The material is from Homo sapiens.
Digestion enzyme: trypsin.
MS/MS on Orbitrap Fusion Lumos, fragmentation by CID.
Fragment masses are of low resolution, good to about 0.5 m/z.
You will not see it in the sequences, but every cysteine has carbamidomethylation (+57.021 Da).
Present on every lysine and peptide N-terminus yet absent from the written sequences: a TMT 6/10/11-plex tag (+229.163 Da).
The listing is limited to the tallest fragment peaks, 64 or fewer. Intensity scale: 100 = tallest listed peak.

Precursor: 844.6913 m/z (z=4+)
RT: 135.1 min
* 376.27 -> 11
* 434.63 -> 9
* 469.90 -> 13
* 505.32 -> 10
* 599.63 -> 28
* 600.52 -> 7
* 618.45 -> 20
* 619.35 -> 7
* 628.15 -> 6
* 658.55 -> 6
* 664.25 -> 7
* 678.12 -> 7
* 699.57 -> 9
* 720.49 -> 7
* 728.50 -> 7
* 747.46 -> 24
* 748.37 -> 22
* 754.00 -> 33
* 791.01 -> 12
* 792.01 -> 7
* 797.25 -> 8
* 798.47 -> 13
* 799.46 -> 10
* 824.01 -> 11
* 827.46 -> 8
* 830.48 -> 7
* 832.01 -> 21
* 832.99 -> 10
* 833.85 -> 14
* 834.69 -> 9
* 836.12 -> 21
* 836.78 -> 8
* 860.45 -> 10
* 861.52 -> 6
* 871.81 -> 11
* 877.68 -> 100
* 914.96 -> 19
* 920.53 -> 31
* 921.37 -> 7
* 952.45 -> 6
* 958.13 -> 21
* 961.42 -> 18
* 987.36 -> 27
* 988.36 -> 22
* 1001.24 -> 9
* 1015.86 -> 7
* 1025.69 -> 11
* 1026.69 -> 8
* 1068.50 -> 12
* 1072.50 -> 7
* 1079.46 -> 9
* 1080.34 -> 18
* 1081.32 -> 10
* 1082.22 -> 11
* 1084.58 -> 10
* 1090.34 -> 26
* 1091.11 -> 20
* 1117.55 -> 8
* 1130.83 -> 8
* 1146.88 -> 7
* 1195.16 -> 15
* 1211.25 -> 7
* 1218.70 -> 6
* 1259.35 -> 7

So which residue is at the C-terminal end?
Arginine, R.

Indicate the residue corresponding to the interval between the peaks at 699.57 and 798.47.
Gap of 98.90 observed, consistent with residue mass 99.07 for valine (V).

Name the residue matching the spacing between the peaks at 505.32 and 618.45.
Subtraction gives 113.13, which matches the residue mass of leucine or isoleucine (L/I) (113.08).

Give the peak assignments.
y3+ +NSR = 376.27, y4+ +E = 505.32, y5+ +L = 618.45, y6+ +E = 747.46, y7+ +L = 860.45, y9+ +EQ = 1117.55, y10+ +T = 1218.70, y14++ = 961.42, y15++ +E = 1025.69, y16++ +E = 1090.34, y17++ +L = 1146.88, b4+ = 699.57, b5+ +V = 798.47, b8+ +SAQ = 1084.58, b13++ = 987.36, b14++ +G = 1015.86, y5+ isotope = 619.35, y7+ isotope = 861.52

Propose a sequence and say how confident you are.
VLEQVSAQLEECKGQTEQLELENSR [0.99]

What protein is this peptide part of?
Sperm-associated antigen 5 (SPAG5, Q96R06), residues 693 to 717.

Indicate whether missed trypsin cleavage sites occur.
Missed after K13; count 1.

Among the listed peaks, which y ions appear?
y3, y4, y5, y6, y7, y9, y10, y14, y15, y16 and y17.

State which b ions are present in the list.
b4, b5, b8, b13 and b14.